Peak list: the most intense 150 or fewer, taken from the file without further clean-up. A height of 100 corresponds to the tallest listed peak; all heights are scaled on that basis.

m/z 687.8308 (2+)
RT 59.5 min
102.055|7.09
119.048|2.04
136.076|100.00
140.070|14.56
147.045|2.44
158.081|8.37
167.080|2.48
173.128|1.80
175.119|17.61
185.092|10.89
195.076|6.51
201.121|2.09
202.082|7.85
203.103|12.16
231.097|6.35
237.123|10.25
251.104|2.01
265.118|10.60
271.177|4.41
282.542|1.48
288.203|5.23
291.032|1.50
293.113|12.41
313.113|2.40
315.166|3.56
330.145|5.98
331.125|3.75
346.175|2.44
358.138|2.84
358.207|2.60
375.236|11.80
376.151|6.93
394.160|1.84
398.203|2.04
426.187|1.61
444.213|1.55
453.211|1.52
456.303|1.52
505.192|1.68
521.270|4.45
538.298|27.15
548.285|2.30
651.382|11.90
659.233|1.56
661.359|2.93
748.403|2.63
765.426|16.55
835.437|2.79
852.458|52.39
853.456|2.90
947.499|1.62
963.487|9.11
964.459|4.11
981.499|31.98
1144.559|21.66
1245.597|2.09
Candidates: {"ETYESNIYSLR": "confident"}
Mods: none | Chemical formula: C60H91N15O22 | Monoisotopic mass: 1373.6463 Da | Error: +0.5 ppm | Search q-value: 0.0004
Peak assignments:
a(1): 102.06
Y immonium: 136.08
SL-28 internal: 173.13
y(1): 175.12
SL internal: 201.12
SN internal: 202.08
a(2): 203.10
b(2): 231.10
TY-28 internal: 237.12
YS internal: 251.10
TY internal: 265.12
y(2)-17: 271.18
y(2): 288.20
YE internal: 293.11
ESN-18 internal: 313.11
SNI internal: 315.17
ESN internal: 331.13
y(3)-17: 358.21
y(3): 375.24
b(3)-18: 376.15
b(3): 394.16
b(4)-18: 505.19
y(4)-17: 521.27
y(4): 538.30
y(5): 651.38
y(6)-17: 748.40
y(6): 765.43
y(7)-17: 835.44
y(7): 852.46
y(7) M+1: 853.46
y(8)-18: 963.49
y(8): 981.50
y(9): 1144.56

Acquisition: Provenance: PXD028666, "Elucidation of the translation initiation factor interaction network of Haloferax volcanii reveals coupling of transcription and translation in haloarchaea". The sample was taken from Haloferax volcanii. The study maps the protein-protein interaction network of archaeal translation initiation factors and RNA polymerase subunits in Haloferax volcanii. N-terminally His6-tagged baits were overproduced in deletion or wild-type strains, affinity isolated under high salt, and co-isolated proteins identified by LC-MS/MS, with DHFR-overproducing and empty-vector strains as negative controls, in three biological replicates. Conditions of this sample: material: cytoplasmic extract, nickel affinity eluate; extract: His6-tag co-affinity isolation, tryptic digest. The enzyme used for digestion was trypsin. How were the spectra acquired? On LTQ Orbitrap Velos, using HCD.